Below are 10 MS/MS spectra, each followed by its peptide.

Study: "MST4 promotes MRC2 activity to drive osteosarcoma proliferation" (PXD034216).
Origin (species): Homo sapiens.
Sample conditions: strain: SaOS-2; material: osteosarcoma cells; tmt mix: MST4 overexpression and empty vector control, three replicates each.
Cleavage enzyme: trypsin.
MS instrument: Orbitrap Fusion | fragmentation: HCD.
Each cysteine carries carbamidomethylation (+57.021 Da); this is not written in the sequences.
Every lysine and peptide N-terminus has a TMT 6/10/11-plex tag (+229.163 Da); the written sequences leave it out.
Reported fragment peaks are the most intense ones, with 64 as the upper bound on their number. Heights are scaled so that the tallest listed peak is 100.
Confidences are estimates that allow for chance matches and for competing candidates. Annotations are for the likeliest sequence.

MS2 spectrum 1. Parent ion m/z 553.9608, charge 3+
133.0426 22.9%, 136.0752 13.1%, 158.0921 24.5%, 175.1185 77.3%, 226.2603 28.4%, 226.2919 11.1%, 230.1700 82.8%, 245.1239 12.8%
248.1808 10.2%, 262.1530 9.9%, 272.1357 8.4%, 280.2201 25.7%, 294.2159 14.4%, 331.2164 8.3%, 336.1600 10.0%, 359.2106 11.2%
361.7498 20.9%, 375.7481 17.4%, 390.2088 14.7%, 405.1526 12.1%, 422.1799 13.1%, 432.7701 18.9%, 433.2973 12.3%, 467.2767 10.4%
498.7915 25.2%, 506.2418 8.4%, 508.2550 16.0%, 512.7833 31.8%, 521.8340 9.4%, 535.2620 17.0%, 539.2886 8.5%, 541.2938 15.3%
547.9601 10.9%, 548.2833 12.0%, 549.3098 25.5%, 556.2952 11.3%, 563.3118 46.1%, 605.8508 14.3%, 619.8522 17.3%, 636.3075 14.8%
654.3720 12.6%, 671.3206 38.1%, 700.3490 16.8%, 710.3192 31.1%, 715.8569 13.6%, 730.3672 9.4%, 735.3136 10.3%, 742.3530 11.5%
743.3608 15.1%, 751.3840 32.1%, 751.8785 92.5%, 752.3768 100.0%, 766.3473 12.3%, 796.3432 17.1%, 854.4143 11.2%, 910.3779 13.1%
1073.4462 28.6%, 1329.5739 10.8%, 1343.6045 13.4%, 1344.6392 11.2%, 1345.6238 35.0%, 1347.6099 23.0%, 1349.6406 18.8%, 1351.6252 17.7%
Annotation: 175.1185 (y1), 262.1530 (y2), 422.1799 (y3), 535.2620 (y4), 636.3075 (y5), 796.3432 (y6), 910.3779 (y7), 1073.4462 (y8), 294.2159 (b1++), 375.7481 (b2++), 432.7701 (b3++), 512.7833 (b4++), 563.3118 (b5++), 619.8522 (b6++), 158.0921 (y1-NH3), 245.1239 (y2-NH3), 405.1526 (y3-NH3), 547.9601 (parent-H2O+++), 548.2833 (parent-NH3+++), 133.0426 (imm. C(cam)), 136.0752 (imm. Y), 230.1700 (tag ion)
Leading candidate: KYNCTLCSR
Assignment confidence: 0.99
Other possibilities: n/a
Intensity explained: 39% | Bonds covered: 8 of 8 | Observed mass: 1658.861 Da | Stretches of unproven order: none

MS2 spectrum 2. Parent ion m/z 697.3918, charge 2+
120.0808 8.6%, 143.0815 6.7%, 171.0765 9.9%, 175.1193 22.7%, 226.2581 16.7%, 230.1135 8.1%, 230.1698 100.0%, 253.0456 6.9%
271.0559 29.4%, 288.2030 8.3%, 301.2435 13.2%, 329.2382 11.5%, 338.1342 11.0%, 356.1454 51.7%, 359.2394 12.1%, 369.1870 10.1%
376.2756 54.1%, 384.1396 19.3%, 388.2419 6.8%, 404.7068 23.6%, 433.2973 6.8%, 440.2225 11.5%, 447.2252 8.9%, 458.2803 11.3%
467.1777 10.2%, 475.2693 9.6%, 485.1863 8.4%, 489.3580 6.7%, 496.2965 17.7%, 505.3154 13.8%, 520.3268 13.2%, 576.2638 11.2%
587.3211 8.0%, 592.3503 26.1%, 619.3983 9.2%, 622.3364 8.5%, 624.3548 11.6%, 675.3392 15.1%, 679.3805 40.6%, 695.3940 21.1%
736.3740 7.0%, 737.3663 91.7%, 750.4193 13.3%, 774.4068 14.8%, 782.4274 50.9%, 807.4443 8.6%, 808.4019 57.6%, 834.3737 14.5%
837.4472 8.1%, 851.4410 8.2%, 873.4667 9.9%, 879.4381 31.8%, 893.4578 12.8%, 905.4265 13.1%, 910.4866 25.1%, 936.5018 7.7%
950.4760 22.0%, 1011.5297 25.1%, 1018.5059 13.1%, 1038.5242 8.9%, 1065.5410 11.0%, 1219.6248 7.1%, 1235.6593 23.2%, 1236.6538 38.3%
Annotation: 376.2756 (y1), 489.3580 (y2), 936.5018 (y6), 1065.5410 (y7), 329.2382 (b1), 458.2803 (b2), 587.3211 (b3), 905.4265 (b6), 1018.5059 (b7), 301.2435 (a1), 230.1698 (tag ion)
Leading candidate: VEESCAIK
Assignment confidence: 0.90
Other possibilities: n/a
Intensity explained: 20% | Bonds covered: 5 of 7 | Observed mass: 1392.769 Da | Stretches of unproven order: S4-A6

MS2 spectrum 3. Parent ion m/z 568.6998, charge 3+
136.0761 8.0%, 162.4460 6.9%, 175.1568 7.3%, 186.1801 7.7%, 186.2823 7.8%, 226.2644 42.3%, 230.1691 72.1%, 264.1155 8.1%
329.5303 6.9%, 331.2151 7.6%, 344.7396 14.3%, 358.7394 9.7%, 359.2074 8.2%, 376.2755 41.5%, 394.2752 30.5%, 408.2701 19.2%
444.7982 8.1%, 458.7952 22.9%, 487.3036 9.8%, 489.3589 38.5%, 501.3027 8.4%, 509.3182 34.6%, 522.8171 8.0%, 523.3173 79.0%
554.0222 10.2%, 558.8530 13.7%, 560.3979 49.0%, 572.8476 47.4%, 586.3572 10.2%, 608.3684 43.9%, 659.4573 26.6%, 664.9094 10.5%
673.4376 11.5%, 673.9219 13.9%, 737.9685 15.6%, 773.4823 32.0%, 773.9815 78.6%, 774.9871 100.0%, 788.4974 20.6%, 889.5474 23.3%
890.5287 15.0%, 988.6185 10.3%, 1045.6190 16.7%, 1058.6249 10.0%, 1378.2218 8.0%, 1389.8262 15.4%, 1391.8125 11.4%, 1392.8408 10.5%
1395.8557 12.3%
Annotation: 376.2755 (y1), 489.3589 (y2), 560.3979 (y3), 659.4573 (y4), 788.4974 (y5), 889.5474 (y6), 988.6185 (y7), 673.4376 (y8++), 359.2074 (b1), 358.7394 (b2++), 408.2701 (b3++), 458.7952 (b4++), 1045.6190 (b5), 523.3173 (b5++), 572.8476 (b6++), 608.3684 (b7++), 664.9094 (b8++), 331.2151 (a1), 230.1691 (tag ion)
Leading candidate: EKVTEVALK
Assignment confidence: 0.99
Other possibilities: n/a
Intensity explained: 50% | Bonds covered: 8 of 8 | Observed mass: 1703.078 Da | Stretches of unproven order: none

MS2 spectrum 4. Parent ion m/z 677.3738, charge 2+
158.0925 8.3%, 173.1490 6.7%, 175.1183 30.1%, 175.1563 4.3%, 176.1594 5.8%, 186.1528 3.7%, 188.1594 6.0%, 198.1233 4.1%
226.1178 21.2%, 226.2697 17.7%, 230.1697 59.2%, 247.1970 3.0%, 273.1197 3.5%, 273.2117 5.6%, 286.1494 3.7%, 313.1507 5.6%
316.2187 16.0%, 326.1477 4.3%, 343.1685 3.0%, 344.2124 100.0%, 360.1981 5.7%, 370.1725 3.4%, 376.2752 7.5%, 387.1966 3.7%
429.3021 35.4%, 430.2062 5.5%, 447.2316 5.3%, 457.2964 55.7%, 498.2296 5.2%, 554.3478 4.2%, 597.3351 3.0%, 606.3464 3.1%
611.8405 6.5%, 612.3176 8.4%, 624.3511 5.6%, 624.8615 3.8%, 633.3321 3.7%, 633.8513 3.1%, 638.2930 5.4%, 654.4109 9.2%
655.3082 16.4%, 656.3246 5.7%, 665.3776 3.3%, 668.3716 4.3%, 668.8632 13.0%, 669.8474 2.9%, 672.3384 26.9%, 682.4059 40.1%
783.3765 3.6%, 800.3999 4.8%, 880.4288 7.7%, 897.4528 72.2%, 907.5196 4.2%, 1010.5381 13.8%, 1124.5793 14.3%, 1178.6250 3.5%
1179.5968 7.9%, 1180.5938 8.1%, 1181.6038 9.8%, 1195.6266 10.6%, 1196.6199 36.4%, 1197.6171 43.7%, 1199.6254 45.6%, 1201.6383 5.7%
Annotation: 175.1183 (y1), 360.1981 (y3), 447.2316 (y4), 672.3384 (y6), 800.3999 (y7), 897.4528 (y8), 1010.5381 (y9), 344.2124 (b1), 457.2964 (b2), 554.3478 (b3), 682.4059 (b4), 907.5196 (b6), 158.0925 (y1-NH3), 286.1494 (y2-NH3), 343.1685 (y3-NH3), 430.2062 (y4-NH3), 655.3082 (y6-NH3), 783.3765 (y7-NH3), 880.4288 (y8-NH3), 665.3776 (b4-NH3), 316.2187 (a1), 429.3021 (a2), 654.4109 (a4), 668.3716 (parent-H2O++), 668.8632 (parent-NH3++), 198.1233 (int. PQ-CO), 226.1178 (int. PQ), 273.1197 (int. QSG), 313.1507 (int. PQS), 370.1725 (int. PQSG), 498.2296 (int. PQSGQ), 230.1697 (tag ion)
Leading candidate: NLPQPQSGQR
Assignment confidence: 0.99
Other possibilities: n/a
Intensity explained: 66% | Bonds covered: 7 of 9 | Observed mass: 1352.733 Da | Stretches of unproven order: P5-Q6, G8-Q9

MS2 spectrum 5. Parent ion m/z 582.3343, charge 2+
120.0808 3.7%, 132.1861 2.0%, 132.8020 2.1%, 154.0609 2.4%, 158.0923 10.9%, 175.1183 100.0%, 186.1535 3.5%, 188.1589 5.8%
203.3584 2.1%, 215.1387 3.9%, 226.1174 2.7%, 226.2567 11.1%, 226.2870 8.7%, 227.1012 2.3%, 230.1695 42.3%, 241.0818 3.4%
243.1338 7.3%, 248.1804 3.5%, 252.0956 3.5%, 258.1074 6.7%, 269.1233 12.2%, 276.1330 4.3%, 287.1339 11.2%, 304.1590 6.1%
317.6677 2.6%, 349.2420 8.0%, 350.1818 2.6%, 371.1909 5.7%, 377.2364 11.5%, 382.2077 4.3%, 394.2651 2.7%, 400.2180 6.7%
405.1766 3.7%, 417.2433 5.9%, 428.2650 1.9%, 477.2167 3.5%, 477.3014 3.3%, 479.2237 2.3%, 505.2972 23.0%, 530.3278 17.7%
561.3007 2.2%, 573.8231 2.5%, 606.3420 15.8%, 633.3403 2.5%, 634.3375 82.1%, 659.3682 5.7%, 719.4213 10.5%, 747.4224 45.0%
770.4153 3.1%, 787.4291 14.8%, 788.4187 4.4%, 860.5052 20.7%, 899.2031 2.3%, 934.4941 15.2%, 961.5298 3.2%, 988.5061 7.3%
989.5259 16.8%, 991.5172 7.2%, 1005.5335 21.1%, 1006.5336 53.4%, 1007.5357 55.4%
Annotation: 175.1183 (y1), 304.1590 (y2), 417.2433 (y3), 530.3278 (y4), 659.3682 (y5), 787.4291 (y6), 377.2364 (b1), 505.2972 (b2), 634.3375 (b3), 747.4224 (b4), 860.5052 (b5), 158.0923 (y1-NH3), 287.1339 (y2-NH3), 400.2180 (y3-NH3), 349.2420 (a1), 477.3014 (a2), 606.3420 (a3), 719.4213 (a4), 573.8231 (parent-NH3++), 215.1387 (int. EI-CO), 243.1338 (int. EI), 258.1074 (int. QE), 371.1909 (int. QEI), 120.0808 (imm. F), 230.1695 (tag ion)
Leading candidate: FQEILER
Assignment confidence: 0.99
Other possibilities: n/a
Intensity explained: 62% | Bonds covered: 6 of 6 | Observed mass: 1162.654 Da | Stretches of unproven order: none

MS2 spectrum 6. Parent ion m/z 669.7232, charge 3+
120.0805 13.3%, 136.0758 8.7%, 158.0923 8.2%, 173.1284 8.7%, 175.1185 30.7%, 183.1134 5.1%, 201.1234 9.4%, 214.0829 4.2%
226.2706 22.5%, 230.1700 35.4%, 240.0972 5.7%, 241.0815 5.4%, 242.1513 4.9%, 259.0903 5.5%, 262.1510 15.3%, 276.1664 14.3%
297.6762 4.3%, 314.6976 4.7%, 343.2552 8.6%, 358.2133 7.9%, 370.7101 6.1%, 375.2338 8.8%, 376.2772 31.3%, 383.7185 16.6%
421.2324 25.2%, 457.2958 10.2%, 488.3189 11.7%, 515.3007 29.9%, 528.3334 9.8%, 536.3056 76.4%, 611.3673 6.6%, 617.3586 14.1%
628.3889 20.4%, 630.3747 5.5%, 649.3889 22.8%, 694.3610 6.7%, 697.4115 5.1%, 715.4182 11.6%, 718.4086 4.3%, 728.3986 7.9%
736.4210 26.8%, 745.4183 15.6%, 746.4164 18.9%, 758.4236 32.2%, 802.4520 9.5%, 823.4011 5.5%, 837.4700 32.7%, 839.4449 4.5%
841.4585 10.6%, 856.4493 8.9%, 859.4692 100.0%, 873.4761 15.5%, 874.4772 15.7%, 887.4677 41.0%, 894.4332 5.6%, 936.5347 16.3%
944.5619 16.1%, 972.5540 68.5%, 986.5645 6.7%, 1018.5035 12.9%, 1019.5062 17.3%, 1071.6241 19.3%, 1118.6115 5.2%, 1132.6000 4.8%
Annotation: 376.2772 (y1), 536.3056 (y2), 649.3889 (y3), 736.4210 (y4), 837.4700 (y5), 936.5347 (y6), 515.3007 (b3), 628.3889 (b4), 715.4182 (b5), 802.4520 (b6), 859.4692 (b7), 972.5540 (b8), 1071.6241 (b9), 718.4086 (y4-H2O), 697.4115 (b5-H2O), 841.4585 (b7-H2O), 944.5619 (a8), 173.1284 (int. LS-CO), 183.1134 (int. LS-H2O), 201.1234 (int. LS), 230.1700 (tag ion)
Leading candidate: GLDLSSGLVVTSLCK
Assignment confidence: 0.99
Other possibilities: n/a
Intensity explained: 53% | Bonds covered: 12 of 14 | Observed mass: 2006.148 Da | Stretches of unproven order: G1-D3

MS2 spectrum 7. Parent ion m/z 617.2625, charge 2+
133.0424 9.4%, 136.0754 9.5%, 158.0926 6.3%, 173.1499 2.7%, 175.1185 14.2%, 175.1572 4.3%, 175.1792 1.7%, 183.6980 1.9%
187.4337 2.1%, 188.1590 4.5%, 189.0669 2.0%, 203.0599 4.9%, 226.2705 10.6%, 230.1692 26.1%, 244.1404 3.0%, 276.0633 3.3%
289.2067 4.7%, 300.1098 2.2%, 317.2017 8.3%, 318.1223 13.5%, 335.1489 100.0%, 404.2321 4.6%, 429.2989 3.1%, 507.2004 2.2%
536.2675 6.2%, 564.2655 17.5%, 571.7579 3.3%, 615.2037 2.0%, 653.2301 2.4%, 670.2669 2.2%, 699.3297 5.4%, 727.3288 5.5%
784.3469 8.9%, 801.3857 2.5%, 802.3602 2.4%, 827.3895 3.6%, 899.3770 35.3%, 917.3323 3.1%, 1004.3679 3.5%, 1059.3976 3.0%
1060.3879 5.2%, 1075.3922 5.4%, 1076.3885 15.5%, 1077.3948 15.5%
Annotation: 175.1185 (y1), 335.1489 (y2), 507.2004 (y4), 670.2669 (y5), 917.3323 (y7), 317.2017 (b1), 404.2321 (b2), 564.2655 (b3), 727.3288 (b4), 784.3469 (b5), 899.3770 (b6), 1059.3976 (b7), 158.0926 (y1-NH3), 318.1223 (y2-NH3), 653.2301 (y5-NH3), 289.2067 (a1), 536.2675 (a3), 699.3297 (a4), 276.0633 (int. DC), 133.0424 (imm. C(cam)), 136.0754 (imm. Y), 230.1692 (tag ion)
Leading candidate: SSCYGDCR
Assignment confidence: 0.99
Other possibilities: n/a
Intensity explained: 74% | Bonds covered: 7 of 7 | Observed mass: 1232.510 Da | Stretches of unproven order: none

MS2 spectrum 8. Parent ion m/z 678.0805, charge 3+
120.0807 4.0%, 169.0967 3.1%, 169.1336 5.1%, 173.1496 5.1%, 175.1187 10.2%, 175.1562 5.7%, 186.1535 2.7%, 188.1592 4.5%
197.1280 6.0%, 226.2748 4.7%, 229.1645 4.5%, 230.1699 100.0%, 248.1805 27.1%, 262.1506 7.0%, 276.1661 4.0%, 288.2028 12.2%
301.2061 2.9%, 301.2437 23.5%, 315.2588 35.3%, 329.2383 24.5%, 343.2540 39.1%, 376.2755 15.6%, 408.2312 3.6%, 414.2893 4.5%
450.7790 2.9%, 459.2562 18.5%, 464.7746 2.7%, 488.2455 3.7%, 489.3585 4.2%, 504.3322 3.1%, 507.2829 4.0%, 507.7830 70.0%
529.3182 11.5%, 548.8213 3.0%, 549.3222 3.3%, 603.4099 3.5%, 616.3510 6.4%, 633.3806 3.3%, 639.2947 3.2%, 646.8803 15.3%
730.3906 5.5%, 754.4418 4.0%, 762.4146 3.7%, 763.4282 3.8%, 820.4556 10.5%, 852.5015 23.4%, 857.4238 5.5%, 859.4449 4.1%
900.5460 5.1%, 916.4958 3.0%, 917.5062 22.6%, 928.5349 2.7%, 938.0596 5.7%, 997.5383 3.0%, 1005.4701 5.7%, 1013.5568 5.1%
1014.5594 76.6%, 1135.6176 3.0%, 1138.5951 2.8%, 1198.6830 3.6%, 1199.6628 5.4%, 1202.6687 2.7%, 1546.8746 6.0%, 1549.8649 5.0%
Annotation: 376.2755 (y1), 504.3322 (y2), 633.3806 (y3), 762.4146 (y4), 754.4418 (y9++), 852.5015 (y11++), 329.2383 (b1), 616.3510 (y3-NH3), 820.4556 (b11-NH3++), 301.2437 (a1), 230.1699 (tag ion)
Leading candidate: VPVITSSKEEQK
Assignment confidence: 0.99
Other possibilities: n/a
Intensity explained: 30% | Bonds covered: 6 of 11 | Observed mass: 2031.220 Da | Stretches of unproven order: P2-V3, I4-K8

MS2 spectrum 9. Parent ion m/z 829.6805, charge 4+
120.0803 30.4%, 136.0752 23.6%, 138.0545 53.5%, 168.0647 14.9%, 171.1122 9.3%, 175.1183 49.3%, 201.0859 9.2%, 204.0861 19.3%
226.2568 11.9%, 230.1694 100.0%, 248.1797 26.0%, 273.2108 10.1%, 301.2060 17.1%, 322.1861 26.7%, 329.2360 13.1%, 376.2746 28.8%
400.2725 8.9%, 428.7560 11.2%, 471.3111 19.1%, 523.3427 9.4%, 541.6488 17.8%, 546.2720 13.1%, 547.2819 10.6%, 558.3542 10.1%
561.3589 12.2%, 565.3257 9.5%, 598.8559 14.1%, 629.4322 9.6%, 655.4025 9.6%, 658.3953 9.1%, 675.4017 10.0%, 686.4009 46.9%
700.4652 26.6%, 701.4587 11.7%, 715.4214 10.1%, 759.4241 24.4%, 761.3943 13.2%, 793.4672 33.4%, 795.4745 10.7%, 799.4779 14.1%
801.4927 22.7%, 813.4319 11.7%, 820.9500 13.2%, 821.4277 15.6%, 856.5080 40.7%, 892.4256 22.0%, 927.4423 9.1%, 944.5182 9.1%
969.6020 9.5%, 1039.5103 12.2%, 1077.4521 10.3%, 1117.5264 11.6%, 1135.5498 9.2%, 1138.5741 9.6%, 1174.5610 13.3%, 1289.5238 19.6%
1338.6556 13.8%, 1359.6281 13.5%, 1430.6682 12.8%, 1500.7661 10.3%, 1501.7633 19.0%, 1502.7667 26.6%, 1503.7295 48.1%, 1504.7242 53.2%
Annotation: 175.1183 (y1), 1077.4521 (y8), 1289.5238 (y10), 1117.5264 (y16++), 301.2060 (b1), 400.2725 (b2), 471.3111 (b3), 686.4009 (b5), 799.4779 (b6), 856.5080 (b7), 969.6020 (b8), 1502.7667 (b23++), 273.2108 (a1), 136.0752 (imm. Y), 230.1694 (tag ion)
Leading candidate: AVASQLGLLDEIKTEPDNAQEYCHR
Assignment confidence: 0.99
Other possibilities: n/a
Intensity explained: 33% | Bonds covered: 12 of 24 | Observed mass: 3314.693 Da | Stretches of unproven order: S4-Q5, D10-E15, P16-D17, N18-C23

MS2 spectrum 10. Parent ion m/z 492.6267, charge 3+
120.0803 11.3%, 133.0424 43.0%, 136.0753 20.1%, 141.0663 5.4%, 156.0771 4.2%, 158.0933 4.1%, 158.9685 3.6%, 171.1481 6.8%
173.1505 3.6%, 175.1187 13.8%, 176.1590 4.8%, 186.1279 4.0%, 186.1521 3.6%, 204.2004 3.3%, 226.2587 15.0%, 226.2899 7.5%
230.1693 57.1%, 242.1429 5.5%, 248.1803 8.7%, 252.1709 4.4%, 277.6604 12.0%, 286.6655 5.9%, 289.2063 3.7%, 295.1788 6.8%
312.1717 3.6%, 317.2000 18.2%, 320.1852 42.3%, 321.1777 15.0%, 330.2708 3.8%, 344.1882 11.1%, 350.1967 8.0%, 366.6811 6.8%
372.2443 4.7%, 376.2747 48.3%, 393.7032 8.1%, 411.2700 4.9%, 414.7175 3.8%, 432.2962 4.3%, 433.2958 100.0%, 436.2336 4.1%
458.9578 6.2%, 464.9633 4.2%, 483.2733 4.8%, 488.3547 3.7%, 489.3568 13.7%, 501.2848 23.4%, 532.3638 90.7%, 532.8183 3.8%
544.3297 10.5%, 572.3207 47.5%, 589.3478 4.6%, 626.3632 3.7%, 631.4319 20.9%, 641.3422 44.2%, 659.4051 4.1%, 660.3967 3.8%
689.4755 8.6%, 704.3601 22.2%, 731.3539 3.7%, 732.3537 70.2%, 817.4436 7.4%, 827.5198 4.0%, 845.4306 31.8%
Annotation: 376.2747 (y1), 433.2958 (y2), 532.3638 (y3), 631.4319 (y4), 317.2000 (b1), 501.2848 (b3), 572.3207 (b4), 732.3537 (b5), 845.4306 (b6), 483.2733 (b3-H2O), 289.2063 (a1), 544.3297 (a4), 704.3601 (a5), 817.4436 (a6), 133.0424 (imm. C(cam)), 230.1693 (tag ion)
Leading candidate: SPSACLVVGK
Assignment confidence: 0.99
Other possibilities: n/a
Intensity explained: 61% | Bonds covered: 8 of 9 | Observed mass: 1474.858 Da | Stretches of unproven order: P2-S3